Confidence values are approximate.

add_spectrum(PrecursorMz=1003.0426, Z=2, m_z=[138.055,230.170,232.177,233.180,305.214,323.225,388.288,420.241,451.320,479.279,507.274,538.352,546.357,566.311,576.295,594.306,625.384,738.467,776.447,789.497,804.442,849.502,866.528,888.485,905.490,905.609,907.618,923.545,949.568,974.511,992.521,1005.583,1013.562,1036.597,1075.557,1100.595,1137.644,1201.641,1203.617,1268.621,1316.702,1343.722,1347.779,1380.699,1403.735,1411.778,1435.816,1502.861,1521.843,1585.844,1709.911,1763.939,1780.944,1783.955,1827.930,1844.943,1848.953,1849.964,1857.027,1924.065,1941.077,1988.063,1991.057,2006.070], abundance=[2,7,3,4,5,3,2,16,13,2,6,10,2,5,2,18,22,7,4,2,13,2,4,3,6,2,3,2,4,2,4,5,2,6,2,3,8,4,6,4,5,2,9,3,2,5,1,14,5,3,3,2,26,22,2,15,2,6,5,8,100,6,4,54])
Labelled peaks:
- 451.320: y_1 +K[+304.2071]
- 538.352: y_2 +S
- 625.384: y_3 +S
- 738.467: y_4 +I
- 866.528: y_5 +Q
- 1013.562: y_6 +M[+15.9949]
- 1100.595: y_7 +S
- 1201.641: y_8 +T
- 1411.778: y_10 +PI
- 1585.844: y_12 +SS
- 420.241: b_1 +[+304.2071]-D
- 507.274: b_2 +S
- 594.306: b_3 +S
- 804.442: b_5 +PI
- 905.490: b_6 +T
- 992.521: b_7 +S
- 1380.699: b_10 +M[+15.9949]QI
- 849.502: y_5-17
- 949.568: y_6-64
- 1036.597: y_7-64
- 1137.644: y_8-64
- 1347.779: y_10-64
- 1521.843: y_12-64
- 576.295: b_3-18
- 974.511: b_7-18
- 1075.557: b_8-64
- 1203.617: b_9-64
- 1316.702: b_10-64
- 1403.735: b_11-64
- 479.279: a_2
- 566.311: a_3
- 776.447: a_5
- 305.214: tag ion
Best match: [+304.2071]-DSSPITSM[+15.9949]QISSK[+304.2071]
Match probability: 99%
Lower-ranked matches: nothing close
Theoretical neutral mass: 2004.0695 Da | Explained intensity: 40% | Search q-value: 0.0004 | From protein: Semaphorin-3B (SEMA3B, A0A9F2R7E5) | Position in protein: 479-491 | Precursor neutral mass: 2004.071 Da

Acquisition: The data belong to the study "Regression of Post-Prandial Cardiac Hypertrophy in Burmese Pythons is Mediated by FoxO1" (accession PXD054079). The specimen is from Python bivittatus. Enzyme used for proteolysis: trypsin. Data acquired on Q Exactive HF-X. Multiply charged fragments may be listed at their singly charged m/z, since the data were charge-deconvoluted.